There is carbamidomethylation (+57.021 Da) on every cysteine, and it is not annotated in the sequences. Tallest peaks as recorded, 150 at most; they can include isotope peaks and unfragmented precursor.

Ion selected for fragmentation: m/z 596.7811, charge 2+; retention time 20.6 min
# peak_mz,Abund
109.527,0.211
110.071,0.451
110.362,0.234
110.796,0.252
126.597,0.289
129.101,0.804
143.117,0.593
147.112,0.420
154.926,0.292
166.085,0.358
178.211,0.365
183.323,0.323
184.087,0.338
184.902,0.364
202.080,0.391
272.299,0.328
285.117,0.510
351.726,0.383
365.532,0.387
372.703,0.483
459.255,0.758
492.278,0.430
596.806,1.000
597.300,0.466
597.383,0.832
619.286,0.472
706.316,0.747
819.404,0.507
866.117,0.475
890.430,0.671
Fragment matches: 129.101 y1-H2O | 147.112 y1 | 202.080 b2 | 285.117 b3-H2O | 459.255 y4 | 619.286 y5 | 706.316 y6 | 819.404 y7 | 890.430 y8
Proposed peptides:
  SNTALSCPTNK, very strong
Mods: only the fixed ones
Elemental formula: C47H81N15O19S
Bonds covered: 7 of 10
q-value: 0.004
Protein match: SprB (sprB, A1E5U5)
Protein's organism: Flavobacterium johnsoniae
Neutral mass: 1191.548 Da

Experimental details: Material from Flavobacterium johnsoniae UW101 was analysed. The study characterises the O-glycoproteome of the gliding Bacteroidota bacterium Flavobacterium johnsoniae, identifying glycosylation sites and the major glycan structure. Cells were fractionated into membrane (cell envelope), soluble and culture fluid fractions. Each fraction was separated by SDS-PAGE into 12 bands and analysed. Sample conditions: strain: UW101; material: soluble fraction; extract: SDS-PAGE gel bands, trypsin digest. The enzyme used for digestion was trypsin. MS/MS acquired on Orbitrap Fusion Lumos.